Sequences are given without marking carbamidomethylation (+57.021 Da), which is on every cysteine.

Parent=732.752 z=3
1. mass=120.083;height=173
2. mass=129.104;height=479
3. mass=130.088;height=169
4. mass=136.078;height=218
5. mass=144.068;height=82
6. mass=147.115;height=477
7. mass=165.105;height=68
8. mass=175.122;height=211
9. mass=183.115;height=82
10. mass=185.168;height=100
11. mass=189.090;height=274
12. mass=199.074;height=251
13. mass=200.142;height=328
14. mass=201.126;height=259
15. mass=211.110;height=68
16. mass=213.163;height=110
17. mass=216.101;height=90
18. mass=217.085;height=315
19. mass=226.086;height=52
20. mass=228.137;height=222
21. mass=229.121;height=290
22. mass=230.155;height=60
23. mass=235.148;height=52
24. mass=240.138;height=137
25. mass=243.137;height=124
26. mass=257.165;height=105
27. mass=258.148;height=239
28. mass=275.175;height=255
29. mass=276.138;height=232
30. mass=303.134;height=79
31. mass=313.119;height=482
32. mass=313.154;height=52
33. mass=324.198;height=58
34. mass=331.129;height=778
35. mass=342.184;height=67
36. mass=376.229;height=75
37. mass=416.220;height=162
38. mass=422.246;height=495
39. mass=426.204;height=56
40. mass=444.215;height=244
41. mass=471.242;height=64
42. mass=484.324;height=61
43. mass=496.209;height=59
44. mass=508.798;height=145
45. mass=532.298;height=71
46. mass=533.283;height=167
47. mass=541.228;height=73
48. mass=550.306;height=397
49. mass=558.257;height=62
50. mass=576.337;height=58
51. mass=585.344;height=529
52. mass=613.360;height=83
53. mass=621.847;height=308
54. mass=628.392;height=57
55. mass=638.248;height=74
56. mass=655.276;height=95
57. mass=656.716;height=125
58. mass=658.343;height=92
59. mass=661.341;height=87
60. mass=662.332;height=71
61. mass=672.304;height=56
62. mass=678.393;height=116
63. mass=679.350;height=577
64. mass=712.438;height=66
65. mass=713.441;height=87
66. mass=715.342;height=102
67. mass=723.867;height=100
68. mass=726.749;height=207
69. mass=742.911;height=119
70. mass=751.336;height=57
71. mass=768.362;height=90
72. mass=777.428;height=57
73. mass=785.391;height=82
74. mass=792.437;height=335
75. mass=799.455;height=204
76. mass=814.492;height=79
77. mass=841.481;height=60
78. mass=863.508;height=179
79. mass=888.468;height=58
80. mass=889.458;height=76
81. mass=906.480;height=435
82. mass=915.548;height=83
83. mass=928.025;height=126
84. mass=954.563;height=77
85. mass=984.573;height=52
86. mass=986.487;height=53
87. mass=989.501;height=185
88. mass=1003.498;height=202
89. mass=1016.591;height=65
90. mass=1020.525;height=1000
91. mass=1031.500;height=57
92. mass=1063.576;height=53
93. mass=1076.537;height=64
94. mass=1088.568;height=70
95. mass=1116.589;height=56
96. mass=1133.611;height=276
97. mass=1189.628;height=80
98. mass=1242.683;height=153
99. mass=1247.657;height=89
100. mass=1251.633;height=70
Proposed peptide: EVIEKLELPETTTKPVVDR
Est. probability: 99%
Mods: none; Chemical formula: C97H166N24O33; Calculated monoisotopic mass: 2195.2049 Da; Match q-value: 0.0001; Observed mass: 2195.234 Da; Residues whose order the peaks leave open: E1-V2, P9-E10, P15-D18
Peak annotations: y1 = 175.122, a2 = 201.126, b2-H2O = 211.110, b2 = 229.121, b3-H2O = 324.198, IEKL internal = 484.324, y9^2+ = 508.798, y5 = 585.344, y11^2+ = 621.847, y17^3+ = 656.716, y12^2+ = 678.393, b6 = 712.438, y6 = 713.441, p-H2O^3+ = 726.749, y13^2+ = 742.911, y14^2+ = 799.455, y7 = 814.492, b7 = 841.481, y15^2+ = 863.508, y8 = 915.548, y16^2+ = 928.025, b8 = 954.563, y17^2+ = 984.573, y9 = 1016.591, y11 = 1242.683

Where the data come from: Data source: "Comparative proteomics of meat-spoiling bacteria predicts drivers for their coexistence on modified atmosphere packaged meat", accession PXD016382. Sample details: material: bacterial cells; medium: meat simulation medium; time: exponential growth phase. Protein digestion was performed with trypsin. Fragmentation by HCD; spectra measured on Q Exactive HF-X.